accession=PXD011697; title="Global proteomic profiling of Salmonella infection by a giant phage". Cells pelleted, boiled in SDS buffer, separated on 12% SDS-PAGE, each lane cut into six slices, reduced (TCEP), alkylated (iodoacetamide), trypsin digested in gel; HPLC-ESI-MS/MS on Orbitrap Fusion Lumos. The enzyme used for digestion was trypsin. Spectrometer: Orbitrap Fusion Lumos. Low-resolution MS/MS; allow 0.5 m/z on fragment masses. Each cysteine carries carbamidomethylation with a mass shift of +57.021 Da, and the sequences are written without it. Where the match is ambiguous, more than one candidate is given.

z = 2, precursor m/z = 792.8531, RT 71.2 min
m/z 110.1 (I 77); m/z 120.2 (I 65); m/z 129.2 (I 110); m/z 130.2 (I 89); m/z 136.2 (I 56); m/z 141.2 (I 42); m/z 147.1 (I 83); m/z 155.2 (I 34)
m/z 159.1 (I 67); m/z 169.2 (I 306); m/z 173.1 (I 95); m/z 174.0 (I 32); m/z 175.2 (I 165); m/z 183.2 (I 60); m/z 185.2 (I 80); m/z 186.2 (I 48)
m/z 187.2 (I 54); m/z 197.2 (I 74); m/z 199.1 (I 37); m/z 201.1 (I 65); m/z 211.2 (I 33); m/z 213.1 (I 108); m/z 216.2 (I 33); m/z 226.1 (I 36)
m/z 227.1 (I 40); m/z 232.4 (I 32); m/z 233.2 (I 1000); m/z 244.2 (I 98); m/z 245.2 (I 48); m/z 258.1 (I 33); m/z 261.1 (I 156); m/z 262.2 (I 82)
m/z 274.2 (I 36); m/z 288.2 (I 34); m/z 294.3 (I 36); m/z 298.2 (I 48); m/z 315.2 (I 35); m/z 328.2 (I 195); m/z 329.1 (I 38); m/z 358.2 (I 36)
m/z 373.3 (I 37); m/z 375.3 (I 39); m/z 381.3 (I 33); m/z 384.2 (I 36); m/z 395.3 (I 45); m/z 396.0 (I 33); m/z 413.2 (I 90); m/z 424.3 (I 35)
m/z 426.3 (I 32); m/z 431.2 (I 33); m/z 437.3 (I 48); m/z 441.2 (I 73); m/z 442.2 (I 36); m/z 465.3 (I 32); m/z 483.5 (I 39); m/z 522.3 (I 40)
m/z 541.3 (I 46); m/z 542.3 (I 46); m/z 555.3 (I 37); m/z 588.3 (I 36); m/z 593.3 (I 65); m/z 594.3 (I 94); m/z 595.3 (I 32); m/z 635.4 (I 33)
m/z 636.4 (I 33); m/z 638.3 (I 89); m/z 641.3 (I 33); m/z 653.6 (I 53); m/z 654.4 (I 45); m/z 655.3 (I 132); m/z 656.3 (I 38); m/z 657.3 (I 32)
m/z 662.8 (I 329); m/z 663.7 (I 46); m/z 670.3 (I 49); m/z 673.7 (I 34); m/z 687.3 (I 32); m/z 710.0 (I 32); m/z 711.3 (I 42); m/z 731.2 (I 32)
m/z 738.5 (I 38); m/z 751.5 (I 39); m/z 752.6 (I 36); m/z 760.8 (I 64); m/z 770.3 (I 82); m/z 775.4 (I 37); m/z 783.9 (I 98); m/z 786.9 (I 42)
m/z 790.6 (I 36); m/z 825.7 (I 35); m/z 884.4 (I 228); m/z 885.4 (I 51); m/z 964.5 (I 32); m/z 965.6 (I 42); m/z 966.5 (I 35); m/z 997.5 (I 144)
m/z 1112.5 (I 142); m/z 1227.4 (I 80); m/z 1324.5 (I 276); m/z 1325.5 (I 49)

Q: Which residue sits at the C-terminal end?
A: R = arginine.

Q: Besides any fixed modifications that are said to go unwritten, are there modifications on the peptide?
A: Yes. Modification entry: oxidation on M1 and dioxidation on W9.

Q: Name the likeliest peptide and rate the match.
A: M(ox)LPDDINDW(diox)YVR
Certainty: fairly confident
Other contenders: none

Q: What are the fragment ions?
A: [(175.2, "y_1 +R"), (274.2, "y_2 +V"), (437.3, "y_3 +Y"), (655.3, "y_4 +W(diox)"), (770.3, "y_5 +D"), (884.4, "y_6 +N"), (997.5, "y_7 +I"), (1112.5, "y_8 +D"), (1227.4, "y_9 +D"), (1324.5, "y_10 +P"), (662.8, "y_10^2"), (261.1, "b_2 +M(ox)L"), (358.2, "b_3 +P"), (588.3, "b_5 +DD"), (638.3, "y_4-NH3"), (233.2, "a_2"), (783.9, "precursor-H2O^2"), (136.2, "imm. Y"), (656.3, "y_4 iso1"), (885.4, "y_6 iso1"), (1325.5, "y_10 iso1")]

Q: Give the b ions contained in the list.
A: b2, b3 and b5.

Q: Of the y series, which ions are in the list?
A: y1, y2, y3, y4, y5, y6, y7, y8, y9 and y10.